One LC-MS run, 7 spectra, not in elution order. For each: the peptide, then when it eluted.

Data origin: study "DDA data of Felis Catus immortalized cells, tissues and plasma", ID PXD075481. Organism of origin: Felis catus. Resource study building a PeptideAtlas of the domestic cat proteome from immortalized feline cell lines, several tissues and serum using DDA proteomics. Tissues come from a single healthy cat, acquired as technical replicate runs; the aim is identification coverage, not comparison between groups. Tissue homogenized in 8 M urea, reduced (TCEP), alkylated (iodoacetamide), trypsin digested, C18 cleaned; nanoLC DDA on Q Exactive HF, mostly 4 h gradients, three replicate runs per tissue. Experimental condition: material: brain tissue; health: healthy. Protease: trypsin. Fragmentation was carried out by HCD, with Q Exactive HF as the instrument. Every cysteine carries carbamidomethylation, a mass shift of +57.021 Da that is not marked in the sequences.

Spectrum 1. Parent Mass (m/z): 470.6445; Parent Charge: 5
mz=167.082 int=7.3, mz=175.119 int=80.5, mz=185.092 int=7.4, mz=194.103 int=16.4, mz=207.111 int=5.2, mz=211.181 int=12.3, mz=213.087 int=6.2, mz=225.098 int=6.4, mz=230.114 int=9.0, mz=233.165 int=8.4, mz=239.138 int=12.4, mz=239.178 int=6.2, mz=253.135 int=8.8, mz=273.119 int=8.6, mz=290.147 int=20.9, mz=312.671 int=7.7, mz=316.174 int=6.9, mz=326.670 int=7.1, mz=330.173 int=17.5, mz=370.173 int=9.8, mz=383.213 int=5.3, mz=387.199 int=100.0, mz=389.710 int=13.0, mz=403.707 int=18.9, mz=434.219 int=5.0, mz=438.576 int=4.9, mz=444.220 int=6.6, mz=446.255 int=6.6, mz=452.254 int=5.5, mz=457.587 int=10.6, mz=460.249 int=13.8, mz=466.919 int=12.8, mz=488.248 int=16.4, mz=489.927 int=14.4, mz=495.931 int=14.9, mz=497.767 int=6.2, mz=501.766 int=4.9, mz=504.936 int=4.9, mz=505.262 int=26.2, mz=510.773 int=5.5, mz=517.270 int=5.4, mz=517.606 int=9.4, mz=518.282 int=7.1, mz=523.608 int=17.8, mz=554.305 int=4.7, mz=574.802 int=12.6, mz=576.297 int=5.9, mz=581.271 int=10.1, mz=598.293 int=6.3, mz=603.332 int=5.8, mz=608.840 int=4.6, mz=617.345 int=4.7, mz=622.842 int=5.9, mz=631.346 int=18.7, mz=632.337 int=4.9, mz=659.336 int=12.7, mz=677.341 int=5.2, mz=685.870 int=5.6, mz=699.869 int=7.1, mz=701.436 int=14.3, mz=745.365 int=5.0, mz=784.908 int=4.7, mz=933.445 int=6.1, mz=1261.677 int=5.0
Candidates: {"GPGGRPHFLTQLHSTFQTPDR": "99%"}
Labelled peaks:
mz=167.082 int=7.3 [?], mz=175.119 int=80.5 [y1], mz=185.092 int=7.4 [internal-PD-CO], mz=194.103 int=16.4 [y3^2+], mz=207.111 int=5.2 [?], mz=211.181 int=12.3 [?], mz=213.087 int=6.2 [internal-PD], mz=225.098 int=6.4 [internal-HS], mz=230.114 int=9.0 [internal-TQ], mz=233.165 int=8.4 [?], mz=239.138 int=12.4 [?], mz=239.178 int=6.2 [?], mz=253.135 int=8.8 [?], mz=273.119 int=8.6 [y2-NH3], mz=290.147 int=20.9 [y2], mz=312.671 int=7.7 [?], mz=316.174 int=6.9 [?], mz=326.670 int=7.1 [?], mz=330.173 int=17.5 [b7^2+], mz=370.173 int=9.8 [y3-NH3], mz=383.213 int=5.3 [?], mz=387.199 int=100.0 [y3], mz=389.710 int=13.0 [?], mz=403.707 int=18.9 [b8^2+], mz=434.219 int=5.0 [?], mz=438.576 int=4.9 [?], mz=444.220 int=6.6 [?], mz=446.255 int=6.6 [?], mz=452.254 int=5.5 [?], mz=457.587 int=10.6 [?], mz=460.249 int=13.8 [b9^2+], mz=466.919 int=12.8 [b13^3+], mz=488.248 int=16.4 [y4], mz=489.927 int=14.4 [?], mz=495.931 int=14.9 [b14^3+], mz=497.767 int=6.2 [?], mz=501.766 int=4.9 [b10-H2O^2+], mz=504.936 int=4.9 [?], mz=505.262 int=26.2 [?], mz=510.773 int=5.5 [b10^2+], mz=517.270 int=5.4 [?], mz=517.606 int=9.4 [?], mz=518.282 int=7.1 [?], mz=523.608 int=17.8 [?], mz=554.305 int=4.7 [?], mz=574.802 int=12.6 [b11^2+], mz=576.297 int=5.9 [?], mz=581.271 int=10.1 [?], mz=598.293 int=6.3 [y5-H2O], mz=603.332 int=5.8 [?], mz=608.840 int=4.6 [?], mz=617.345 int=4.7 [?], mz=622.842 int=5.9 [?], mz=631.346 int=18.7 [b12^2+], mz=632.337 int=4.9 [?], mz=659.336 int=12.7 [b7], mz=677.341 int=5.2 [?], mz=685.870 int=5.6 [?], mz=699.869 int=7.1 [b13^2+], mz=701.436 int=14.3 [?], mz=745.365 int=5.0 [y6-H2O], mz=784.908 int=4.7 [b15-H2O^2+], mz=933.445 int=6.1 [y8-H2O], mz=1261.677 int=5.0 [b12]
Eluted at 60.3 min

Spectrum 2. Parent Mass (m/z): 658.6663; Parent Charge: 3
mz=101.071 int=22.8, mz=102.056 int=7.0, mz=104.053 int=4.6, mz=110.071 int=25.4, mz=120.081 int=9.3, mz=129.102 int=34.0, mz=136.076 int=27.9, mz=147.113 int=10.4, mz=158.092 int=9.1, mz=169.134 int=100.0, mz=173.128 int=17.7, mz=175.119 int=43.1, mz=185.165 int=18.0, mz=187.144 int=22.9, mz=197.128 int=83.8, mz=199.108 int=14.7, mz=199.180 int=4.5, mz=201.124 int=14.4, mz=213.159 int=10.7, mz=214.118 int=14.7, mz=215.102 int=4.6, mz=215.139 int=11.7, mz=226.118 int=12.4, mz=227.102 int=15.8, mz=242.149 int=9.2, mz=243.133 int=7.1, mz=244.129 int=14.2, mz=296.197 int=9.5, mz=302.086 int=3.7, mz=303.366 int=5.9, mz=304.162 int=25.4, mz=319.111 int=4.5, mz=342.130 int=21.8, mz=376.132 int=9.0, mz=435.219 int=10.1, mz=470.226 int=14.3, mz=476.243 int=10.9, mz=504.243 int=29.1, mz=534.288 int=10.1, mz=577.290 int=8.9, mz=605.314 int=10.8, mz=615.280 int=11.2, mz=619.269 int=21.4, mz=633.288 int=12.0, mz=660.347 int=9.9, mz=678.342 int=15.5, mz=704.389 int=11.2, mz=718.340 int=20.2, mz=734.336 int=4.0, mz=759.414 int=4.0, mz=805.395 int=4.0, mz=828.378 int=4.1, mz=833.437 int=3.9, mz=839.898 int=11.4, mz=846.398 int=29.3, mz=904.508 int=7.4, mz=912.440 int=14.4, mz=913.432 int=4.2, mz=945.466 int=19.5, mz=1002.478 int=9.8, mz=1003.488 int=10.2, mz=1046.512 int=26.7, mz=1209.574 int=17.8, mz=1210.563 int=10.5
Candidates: {"VPVPEDKYTVQVDAEER": "99%"}
Labelled peaks:
mz=101.071 int=22.8 [imm(Q)], mz=102.056 int=7.0 [imm(E)], mz=104.053 int=4.6 [?], mz=110.071 int=25.4 [?], mz=120.081 int=9.3 [?], mz=129.102 int=34.0 [?], mz=136.076 int=27.9 [imm(Y)], mz=147.113 int=10.4 [?], mz=158.092 int=9.1 [y1-NH3], mz=169.134 int=100.0 [a2], mz=173.128 int=17.7 [internal-TV-CO], mz=175.119 int=43.1 [y1], mz=185.165 int=18.0 [?], mz=187.144 int=22.9 [?], mz=197.128 int=83.8 [b2], mz=199.108 int=14.7 [internal-PE-CO], mz=199.180 int=4.5 [?], mz=201.124 int=14.4 [internal-TV], mz=213.159 int=10.7 [?], mz=214.118 int=14.7 [?], mz=215.102 int=4.6 [internal-VD], mz=215.139 int=11.7 [?], mz=226.118 int=12.4 [?], mz=227.102 int=15.8 [internal-PE], mz=242.149 int=9.2 [?], mz=243.133 int=7.1 [?], mz=244.129 int=14.2 [internal-DK], mz=296.197 int=9.5 [b3], mz=302.086 int=3.7 [?], mz=303.366 int=5.9 [?], mz=304.162 int=25.4 [y2], mz=319.111 int=4.5 [?], mz=342.130 int=21.8 [internal-PED], mz=376.132 int=9.0 [?], mz=435.219 int=10.1 [?], mz=470.226 int=14.3 [internal-PEDK], mz=476.243 int=10.9 [?], mz=504.243 int=29.1 [y4], mz=534.288 int=10.1 [?], mz=577.290 int=8.9 [?], mz=605.314 int=10.8 [?], mz=615.280 int=11.2 [?], mz=619.269 int=21.4 [y5], mz=633.288 int=12.0 [internal-PEDKY], mz=660.347 int=9.9 [?], mz=678.342 int=15.5 [?], mz=704.389 int=11.2 [?], mz=718.340 int=20.2 [y6], mz=734.336 int=4.0 [internal-PEDKYT], mz=759.414 int=4.0 [?], mz=805.395 int=4.0 [?], mz=828.378 int=4.1 [y7-H2O], mz=833.437 int=3.9 [?], mz=839.898 int=11.4 [y14^2+], mz=846.398 int=29.3 [y7], mz=904.508 int=7.4 [?], mz=912.440 int=14.4 [?], mz=913.432 int=4.2 [?], mz=945.466 int=19.5 [y8], mz=1002.478 int=9.8 [?], mz=1003.488 int=10.2 [?], mz=1046.512 int=26.7 [y9], mz=1209.574 int=17.8 [y10], mz=1210.563 int=10.5 [?]
Eluted at 50.4 min

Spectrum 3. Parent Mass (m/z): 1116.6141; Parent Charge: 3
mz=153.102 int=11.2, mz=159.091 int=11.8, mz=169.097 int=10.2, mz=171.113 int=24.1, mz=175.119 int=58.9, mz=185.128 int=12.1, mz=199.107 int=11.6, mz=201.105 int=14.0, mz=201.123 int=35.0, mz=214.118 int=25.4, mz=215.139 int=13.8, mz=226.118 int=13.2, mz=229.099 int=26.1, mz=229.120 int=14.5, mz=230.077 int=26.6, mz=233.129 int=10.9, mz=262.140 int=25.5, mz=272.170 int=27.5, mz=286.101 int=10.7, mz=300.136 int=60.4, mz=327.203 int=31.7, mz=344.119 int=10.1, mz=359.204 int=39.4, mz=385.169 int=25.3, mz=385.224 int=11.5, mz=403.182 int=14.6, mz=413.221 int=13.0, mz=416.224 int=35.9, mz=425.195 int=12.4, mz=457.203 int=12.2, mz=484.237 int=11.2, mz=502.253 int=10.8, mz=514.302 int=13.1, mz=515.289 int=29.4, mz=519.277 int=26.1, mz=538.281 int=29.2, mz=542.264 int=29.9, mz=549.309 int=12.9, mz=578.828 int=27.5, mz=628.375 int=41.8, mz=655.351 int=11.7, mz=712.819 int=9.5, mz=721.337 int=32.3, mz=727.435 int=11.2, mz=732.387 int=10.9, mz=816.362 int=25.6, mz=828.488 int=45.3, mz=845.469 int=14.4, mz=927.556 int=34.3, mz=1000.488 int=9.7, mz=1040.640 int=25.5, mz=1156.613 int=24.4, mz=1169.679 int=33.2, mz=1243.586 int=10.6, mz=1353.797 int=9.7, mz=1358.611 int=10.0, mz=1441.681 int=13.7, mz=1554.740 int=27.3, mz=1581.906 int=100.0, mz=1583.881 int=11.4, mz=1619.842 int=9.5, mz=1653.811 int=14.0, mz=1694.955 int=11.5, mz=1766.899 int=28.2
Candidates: {"VNLIGEHTDYNQGLVLPMALELVTVLVGSPR": "99%"}
Labelled peaks:
mz=153.102 int=11.2 [?], mz=159.091 int=11.8 [?], mz=169.097 int=10.2 [?], mz=171.113 int=24.1 [internal-IG], mz=175.119 int=58.9 [y1], mz=185.128 int=12.1 [internal-AL], mz=199.107 int=11.6 [?], mz=201.105 int=14.0 [internal-PM-CO], mz=201.123 int=35.0 [internal-VT], mz=214.118 int=25.4 [b2], mz=215.139 int=13.8 [?], mz=226.118 int=13.2 [?], mz=229.099 int=26.1 [internal-PM], mz=229.120 int=14.5 [?], mz=230.077 int=26.6 [?], mz=233.129 int=10.9 [?], mz=262.140 int=25.5 [?], mz=272.170 int=27.5 [y2], mz=286.101 int=10.7 [?], mz=300.136 int=60.4 [internal-PMA], mz=327.203 int=31.7 [b3], mz=344.119 int=10.1 [?], mz=359.204 int=39.4 [y3], mz=385.169 int=25.3 [?], mz=385.224 int=11.5 [?], mz=403.182 int=14.6 [?], mz=413.221 int=13.0 [internal-LPMA], mz=416.224 int=35.9 [y4], mz=425.195 int=12.4 [?], mz=457.203 int=12.2 [?], mz=484.237 int=11.2 [?], mz=502.253 int=10.8 [?], mz=514.302 int=13.1 [?], mz=515.289 int=29.4 [y5], mz=519.277 int=26.1 [?], mz=538.281 int=29.2 [?], mz=542.264 int=29.9 [internal-PMALE], mz=549.309 int=12.9 [?], mz=578.828 int=27.5 [?], mz=628.375 int=41.8 [y6], mz=655.351 int=11.7 [?], mz=712.819 int=9.5 [b13-NH3^2+], mz=721.337 int=32.3 [b13^2+], mz=727.435 int=11.2 [y7], mz=732.387 int=10.9 [?], mz=816.362 int=25.6 [?], mz=828.488 int=45.3 [y8], mz=845.469 int=14.4 [?], mz=927.556 int=34.3 [y9], mz=1000.488 int=9.7 [?], mz=1040.640 int=25.5 [y10], mz=1156.613 int=24.4 [?], mz=1169.679 int=33.2 [y11], mz=1243.586 int=10.6 [?], mz=1353.797 int=9.7 [y13], mz=1358.611 int=10.0 [?], mz=1441.681 int=13.7 [b13], mz=1554.740 int=27.3 [b14], mz=1581.906 int=100.0 [y15], mz=1583.881 int=11.4 [?], mz=1619.842 int=9.5 [?], mz=1653.811 int=14.0 [b15], mz=1694.955 int=11.5 [y16], mz=1766.899 int=28.2 [b16]
Eluted at 207.6 min

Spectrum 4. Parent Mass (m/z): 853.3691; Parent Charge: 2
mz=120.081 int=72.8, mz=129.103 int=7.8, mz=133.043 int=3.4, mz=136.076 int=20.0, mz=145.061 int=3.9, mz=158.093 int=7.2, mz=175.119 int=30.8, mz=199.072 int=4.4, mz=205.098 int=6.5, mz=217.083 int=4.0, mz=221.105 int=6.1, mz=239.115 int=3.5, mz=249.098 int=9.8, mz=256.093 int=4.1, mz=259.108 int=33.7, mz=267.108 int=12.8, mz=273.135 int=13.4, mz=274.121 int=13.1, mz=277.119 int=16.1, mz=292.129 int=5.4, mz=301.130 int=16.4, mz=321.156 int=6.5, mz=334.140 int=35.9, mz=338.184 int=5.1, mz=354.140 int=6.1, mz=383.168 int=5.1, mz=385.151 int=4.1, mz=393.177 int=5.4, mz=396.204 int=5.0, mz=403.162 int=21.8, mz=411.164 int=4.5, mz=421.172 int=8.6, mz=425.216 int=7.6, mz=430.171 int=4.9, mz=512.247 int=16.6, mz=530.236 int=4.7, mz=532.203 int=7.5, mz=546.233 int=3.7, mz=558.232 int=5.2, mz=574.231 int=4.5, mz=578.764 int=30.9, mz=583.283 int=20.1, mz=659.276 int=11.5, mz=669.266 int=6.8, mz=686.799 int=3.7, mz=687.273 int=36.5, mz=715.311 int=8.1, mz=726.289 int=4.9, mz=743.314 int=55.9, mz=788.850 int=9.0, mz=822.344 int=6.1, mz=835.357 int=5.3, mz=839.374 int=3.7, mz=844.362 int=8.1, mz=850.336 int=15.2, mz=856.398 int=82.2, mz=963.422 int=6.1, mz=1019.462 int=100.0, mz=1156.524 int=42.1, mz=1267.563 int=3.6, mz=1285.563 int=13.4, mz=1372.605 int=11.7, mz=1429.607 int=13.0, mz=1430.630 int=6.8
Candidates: {"[Acetyl]-SFGSEHYLCASSYR": "99%"}
Labelled peaks:
mz=120.081 int=72.8 [imm(F)], mz=129.103 int=7.8 [?], mz=133.043 int=3.4 [imm(C(cam))], mz=136.076 int=20.0 [imm(Y)], mz=145.061 int=3.9 [internal-GS], mz=158.093 int=7.2 [y1-NH3], mz=175.119 int=30.8 [y1], mz=199.072 int=4.4 [internal-SE-H2O], mz=205.098 int=6.5 [internal-FG], mz=217.083 int=4.0 [internal-SE], mz=221.105 int=6.1 [?], mz=239.115 int=3.5 [internal-EH-CO], mz=249.098 int=9.8 [internal-EH-H2O], mz=256.093 int=4.1 [?], mz=259.108 int=33.7 [b2-H2O], mz=267.108 int=12.8 [internal-EH], mz=273.135 int=13.4 [internal-HY-CO], mz=274.121 int=13.1 [internal-LC], mz=277.119 int=16.1 [b2], mz=292.129 int=5.4 [internal-FGS], mz=301.130 int=16.4 [internal-HY], mz=321.156 int=6.5 [y2-NH3], mz=334.140 int=35.9 [b3], mz=338.184 int=5.1 [y2], mz=354.140 int=6.1 [internal-SEH], mz=383.168 int=5.1 [?], mz=385.151 int=4.1 [?], mz=393.177 int=5.4 [a4], mz=396.204 int=5.0 [?], mz=403.162 int=21.8 [b4-H2O], mz=411.164 int=4.5 [internal-GSEH], mz=421.172 int=8.6 [b4], mz=425.216 int=7.6 [y3], mz=430.171 int=4.9 [internal-EHY], mz=512.247 int=16.6 [y4], mz=530.236 int=4.7 [?], mz=532.203 int=7.5 [b5-H2O], mz=546.233 int=3.7 [?], mz=558.232 int=5.2 [?], mz=574.231 int=4.5 [?], mz=578.764 int=30.9 [y9^2+], mz=583.283 int=20.1 [y5], mz=659.276 int=11.5 [a6], mz=669.266 int=6.8 [b6-H2O], mz=686.799 int=3.7 [y11^2+], mz=687.273 int=36.5 [b6], mz=715.311 int=8.1 [y12^2+], mz=726.289 int=4.9 [y6-NH3], mz=743.314 int=55.9 [y6], mz=788.850 int=9.0 [y13^2+], mz=822.344 int=6.1 [a7], mz=835.357 int=5.3 [?], mz=839.374 int=3.7 [y7-NH3], mz=844.362 int=8.1 [prec-H2O^2+], mz=850.336 int=15.2 [b7], mz=856.398 int=82.2 [y7], mz=963.422 int=6.1 [b8], mz=1019.462 int=100.0 [y8], mz=1156.524 int=42.1 [y9], mz=1267.563 int=3.6 [y10-H2O], mz=1285.563 int=13.4 [y10], mz=1372.605 int=11.7 [y11], mz=1429.607 int=13.0 [y12], mz=1430.630 int=6.8 [?]
Eluted at 67.6 min

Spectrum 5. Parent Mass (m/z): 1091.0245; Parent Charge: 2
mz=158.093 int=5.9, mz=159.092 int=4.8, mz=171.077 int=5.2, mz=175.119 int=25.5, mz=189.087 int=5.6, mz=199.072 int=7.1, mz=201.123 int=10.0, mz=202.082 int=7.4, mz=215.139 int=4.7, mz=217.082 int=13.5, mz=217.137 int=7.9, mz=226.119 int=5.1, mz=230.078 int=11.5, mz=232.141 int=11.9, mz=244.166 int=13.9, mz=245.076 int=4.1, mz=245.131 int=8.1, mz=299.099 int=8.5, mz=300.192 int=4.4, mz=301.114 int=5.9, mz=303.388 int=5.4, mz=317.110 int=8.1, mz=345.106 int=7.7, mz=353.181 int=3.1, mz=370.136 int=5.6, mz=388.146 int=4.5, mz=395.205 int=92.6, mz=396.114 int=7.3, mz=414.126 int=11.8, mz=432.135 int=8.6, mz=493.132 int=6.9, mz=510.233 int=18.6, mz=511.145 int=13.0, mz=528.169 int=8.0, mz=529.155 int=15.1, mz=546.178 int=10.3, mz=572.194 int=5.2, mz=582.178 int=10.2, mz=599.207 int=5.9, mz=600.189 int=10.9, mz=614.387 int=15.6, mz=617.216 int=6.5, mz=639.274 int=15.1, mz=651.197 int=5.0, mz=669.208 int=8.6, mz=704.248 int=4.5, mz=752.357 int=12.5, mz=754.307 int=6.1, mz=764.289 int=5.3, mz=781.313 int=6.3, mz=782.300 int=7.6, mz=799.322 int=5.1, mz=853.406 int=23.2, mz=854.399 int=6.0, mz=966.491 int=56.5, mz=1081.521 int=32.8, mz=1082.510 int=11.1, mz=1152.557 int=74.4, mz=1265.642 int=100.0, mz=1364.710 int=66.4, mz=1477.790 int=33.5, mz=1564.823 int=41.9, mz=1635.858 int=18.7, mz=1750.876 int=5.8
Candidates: {"GGSDNDASLVIADLTLEDYGR": "99%"}
Labelled peaks:
mz=158.093 int=5.9 [y1-NH3], mz=159.092 int=4.8 [?], mz=171.077 int=5.2 [?], mz=175.119 int=25.5 [y1], mz=189.087 int=5.6 [?], mz=199.072 int=7.1 [?], mz=201.123 int=10.0 [internal-SL], mz=202.082 int=7.4 [b3], mz=215.139 int=4.7 [internal-LT], mz=217.082 int=13.5 [internal-ED-CO], mz=217.137 int=7.9 [?], mz=226.119 int=5.1 [?], mz=230.078 int=11.5 [internal-DN], mz=232.141 int=11.9 [y2], mz=244.166 int=13.9 [?], mz=245.076 int=4.1 [internal-ED], mz=245.131 int=8.1 [?], mz=299.099 int=8.5 [b4-H2O], mz=300.192 int=4.4 [internal-SLV], mz=301.114 int=5.9 [internal-NDA], mz=303.388 int=5.4 [?], mz=317.110 int=8.1 [b4], mz=345.106 int=7.7 [internal-DND], mz=353.181 int=3.1 [?], mz=370.136 int=5.6 [?], mz=388.146 int=4.5 [internal-NDAS], mz=395.205 int=92.6 [y3], mz=396.114 int=7.3 [?], mz=414.126 int=11.8 [b5-NH3], mz=432.135 int=8.6 [internal-SDND], mz=493.132 int=6.9 [?], mz=510.233 int=18.6 [y4], mz=511.145 int=13.0 [?], mz=528.169 int=8.0 [b6-H2O], mz=529.155 int=15.1 [b6-NH3], mz=546.178 int=10.3 [b6], mz=572.194 int=5.2 [?], mz=582.178 int=10.2 [?], mz=599.207 int=5.9 [b7-H2O], mz=600.189 int=10.9 [b7-NH3], mz=614.387 int=15.6 [?], mz=617.216 int=6.5 [b7], mz=639.274 int=15.1 [y5], mz=651.197 int=5.0 [?], mz=669.208 int=8.6 [?], mz=704.248 int=4.5 [b8], mz=752.357 int=12.5 [y6], mz=754.307 int=6.1 [?], mz=764.289 int=5.3 [?], mz=781.313 int=6.3 [?], mz=782.300 int=7.6 [?], mz=799.322 int=5.1 [b9-H2O], mz=853.406 int=23.2 [y7], mz=854.399 int=6.0 [?], mz=966.491 int=56.5 [y8], mz=1081.521 int=32.8 [y9], mz=1082.510 int=11.1 [prec-NH3^2+], mz=1152.557 int=74.4 [y10], mz=1265.642 int=100.0 [y11], mz=1364.710 int=66.4 [y12], mz=1477.790 int=33.5 [y13], mz=1564.823 int=41.9 [y14], mz=1635.858 int=18.7 [y15], mz=1750.876 int=5.8 [y16]
Eluted at 117.0 min

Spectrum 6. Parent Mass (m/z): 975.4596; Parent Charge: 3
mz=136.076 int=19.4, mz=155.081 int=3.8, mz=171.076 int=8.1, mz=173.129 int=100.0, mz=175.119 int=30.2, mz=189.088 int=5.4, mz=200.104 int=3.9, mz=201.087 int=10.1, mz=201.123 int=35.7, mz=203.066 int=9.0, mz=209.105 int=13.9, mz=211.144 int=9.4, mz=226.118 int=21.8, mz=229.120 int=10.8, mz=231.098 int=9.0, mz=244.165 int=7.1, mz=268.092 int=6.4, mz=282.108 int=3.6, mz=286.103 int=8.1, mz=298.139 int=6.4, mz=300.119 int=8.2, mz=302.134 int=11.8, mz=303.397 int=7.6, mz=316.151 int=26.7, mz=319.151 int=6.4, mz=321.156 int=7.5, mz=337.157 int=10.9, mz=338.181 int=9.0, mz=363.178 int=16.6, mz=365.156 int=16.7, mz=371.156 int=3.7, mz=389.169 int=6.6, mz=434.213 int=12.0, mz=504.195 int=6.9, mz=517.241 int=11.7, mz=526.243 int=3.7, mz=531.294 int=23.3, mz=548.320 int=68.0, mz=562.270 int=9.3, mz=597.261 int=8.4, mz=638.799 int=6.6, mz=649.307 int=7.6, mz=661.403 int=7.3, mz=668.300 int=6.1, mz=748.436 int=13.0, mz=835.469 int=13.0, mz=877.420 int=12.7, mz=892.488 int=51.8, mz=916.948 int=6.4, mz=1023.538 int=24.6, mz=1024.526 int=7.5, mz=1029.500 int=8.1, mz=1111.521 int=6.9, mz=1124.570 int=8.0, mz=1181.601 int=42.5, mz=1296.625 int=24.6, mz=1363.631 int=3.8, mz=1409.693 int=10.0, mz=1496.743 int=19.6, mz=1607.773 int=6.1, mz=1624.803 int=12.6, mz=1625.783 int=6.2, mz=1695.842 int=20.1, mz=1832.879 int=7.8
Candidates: {"SLDSTEAYPQHAQSLDGTMGSSIPLYR": "99%"}
Labelled peaks:
mz=136.076 int=19.4 [imm(Y)], mz=155.081 int=3.8 [?], mz=171.076 int=8.1 [internal-ST-H2O], mz=173.129 int=100.0 [a2], mz=175.119 int=30.2 [y1], mz=189.088 int=5.4 [internal-ST], mz=200.104 int=3.9 [internal-AQ], mz=201.087 int=10.1 [internal-EA], mz=201.123 int=35.7 [b2], mz=203.066 int=9.0 [internal-DS], mz=209.105 int=13.9 [internal-HA], mz=211.144 int=9.4 [internal-IP], mz=226.118 int=21.8 [internal-PQ], mz=229.120 int=10.8 [internal-LD], mz=231.098 int=9.0 [internal-TE], mz=244.165 int=7.1 [?], mz=268.092 int=6.4 [?], mz=282.108 int=3.6 [?], mz=286.103 int=8.1 [?], mz=298.139 int=6.4 [b3-H2O], mz=300.119 int=8.2 [?], mz=302.134 int=11.8 [internal-TEA], mz=303.397 int=7.6 [?], mz=316.151 int=26.7 [b3], mz=319.151 int=6.4 [?], mz=321.156 int=7.5 [y2-NH3], mz=337.157 int=10.9 [?], mz=338.181 int=9.0 [y2], mz=363.178 int=16.6 [internal-PQH], mz=365.156 int=16.7 [?], mz=371.156 int=3.7 [?], mz=389.169 int=6.6 [internal-STEA], mz=434.213 int=12.0 [internal-PQHA], mz=504.195 int=6.9 [?], mz=517.241 int=11.7 [?], mz=526.243 int=3.7 [internal-YPQH], mz=531.294 int=23.3 [y4-NH3], mz=548.320 int=68.0 [y4], mz=562.270 int=9.3 [internal-PQHAQ], mz=597.261 int=8.4 [?], mz=638.799 int=6.6 [?], mz=649.307 int=7.6 [internal-PQHAQS], mz=661.403 int=7.3 [y5], mz=668.300 int=6.1 [?], mz=748.436 int=13.0 [y6], mz=835.469 int=13.0 [y7], mz=877.420 int=12.7 [?], mz=892.488 int=51.8 [y8], mz=916.948 int=6.4 [y17^2+], mz=1023.538 int=24.6 [y9], mz=1024.526 int=7.5 [?], mz=1029.500 int=8.1 [y19^2+], mz=1111.521 int=6.9 [?], mz=1124.570 int=8.0 [y10], mz=1181.601 int=42.5 [y11], mz=1296.625 int=24.6 [y12], mz=1363.631 int=3.8 [?], mz=1409.693 int=10.0 [y13], mz=1496.743 int=19.6 [y14], mz=1607.773 int=6.1 [y15-NH3], mz=1624.803 int=12.6 [y15], mz=1625.783 int=6.2 [?], mz=1695.842 int=20.1 [y16], mz=1832.879 int=7.8 [y17]
Eluted at 79.7 min

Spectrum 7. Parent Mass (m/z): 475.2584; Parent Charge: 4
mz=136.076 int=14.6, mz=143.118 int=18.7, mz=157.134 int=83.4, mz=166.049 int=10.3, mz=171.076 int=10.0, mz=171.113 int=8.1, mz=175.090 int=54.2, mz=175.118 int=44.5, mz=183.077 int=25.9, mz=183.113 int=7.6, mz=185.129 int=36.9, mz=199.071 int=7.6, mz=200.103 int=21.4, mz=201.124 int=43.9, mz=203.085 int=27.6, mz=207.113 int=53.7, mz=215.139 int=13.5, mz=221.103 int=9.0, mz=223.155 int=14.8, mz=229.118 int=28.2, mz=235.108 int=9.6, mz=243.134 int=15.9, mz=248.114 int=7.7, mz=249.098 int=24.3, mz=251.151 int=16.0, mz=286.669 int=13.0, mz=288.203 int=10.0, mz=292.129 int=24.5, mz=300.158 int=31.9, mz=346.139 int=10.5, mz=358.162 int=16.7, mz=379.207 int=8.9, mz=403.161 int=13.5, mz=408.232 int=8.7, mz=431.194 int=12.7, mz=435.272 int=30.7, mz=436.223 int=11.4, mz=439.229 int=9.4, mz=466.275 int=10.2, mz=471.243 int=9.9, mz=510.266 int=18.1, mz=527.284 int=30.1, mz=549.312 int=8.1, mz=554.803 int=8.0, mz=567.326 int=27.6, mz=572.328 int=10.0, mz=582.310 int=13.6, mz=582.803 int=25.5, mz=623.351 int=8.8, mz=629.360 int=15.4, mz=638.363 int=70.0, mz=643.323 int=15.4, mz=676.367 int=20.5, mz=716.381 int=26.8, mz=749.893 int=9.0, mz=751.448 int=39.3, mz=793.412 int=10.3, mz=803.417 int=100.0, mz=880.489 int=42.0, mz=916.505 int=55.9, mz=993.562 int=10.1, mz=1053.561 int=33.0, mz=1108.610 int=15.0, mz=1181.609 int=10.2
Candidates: {"IAQSFGLQHLSSGHFLR": "99%"}
Labelled peaks:
mz=136.076 int=14.6 [?], mz=143.118 int=18.7 [?], mz=157.134 int=83.4 [a2], mz=166.049 int=10.3 [?], mz=171.076 int=10.0 [?], mz=171.113 int=8.1 [?], mz=175.090 int=54.2 [?], mz=175.118 int=44.5 [y1], mz=183.077 int=25.9 [?], mz=183.113 int=7.6 [?], mz=185.129 int=36.9 [b2], mz=199.071 int=7.6 [?], mz=200.103 int=21.4 [?], mz=201.124 int=43.9 [?], mz=203.085 int=27.6 [?], mz=207.113 int=53.7 [?], mz=215.139 int=13.5 [?], mz=221.103 int=9.0 [?], mz=223.155 int=14.8 [?], mz=229.118 int=28.2 [?], mz=235.108 int=9.6 [?], mz=243.134 int=15.9 [?], mz=248.114 int=7.7 [?], mz=249.098 int=24.3 [?], mz=251.151 int=16.0 [?], mz=286.669 int=13.0 [y4^2+], mz=288.203 int=10.0 [y2], mz=292.129 int=24.5 [internal-SFG], mz=300.158 int=31.9 [?], mz=346.139 int=10.5 [?], mz=358.162 int=16.7 [?], mz=379.207 int=8.9 [internal-LQH], mz=403.161 int=13.5 [?], mz=408.232 int=8.7 [?], mz=431.194 int=12.7 [?], mz=435.272 int=30.7 [y3], mz=436.223 int=11.4 [?], mz=439.229 int=9.4 [?], mz=466.275 int=10.2 [?], mz=471.243 int=9.9 [?], mz=510.266 int=18.1 [?], mz=527.284 int=30.1 [y9^2+], mz=549.312 int=8.1 [?], mz=554.803 int=8.0 [?], mz=567.326 int=27.6 [?], mz=572.328 int=10.0 [y4], mz=582.310 int=13.6 [y10-H2O^2+], mz=582.803 int=25.5 [b11-H2O^2+], mz=623.351 int=8.8 [?], mz=629.360 int=15.4 [y5], mz=638.363 int=70.0 [?], mz=643.323 int=15.4 [?], mz=676.367 int=20.5 [y12^2+], mz=716.381 int=26.8 [y6], mz=749.893 int=9.0 [y13^2+], mz=751.448 int=39.3 [?], mz=793.412 int=10.3 [y14^2+], mz=803.417 int=100.0 [y7], mz=880.489 int=42.0 [?], mz=916.505 int=55.9 [y8], mz=993.562 int=10.1 [?], mz=1053.561 int=33.0 [y9], mz=1108.610 int=15.0 [?], mz=1181.609 int=10.2 [y10]
Eluted at 72.0 min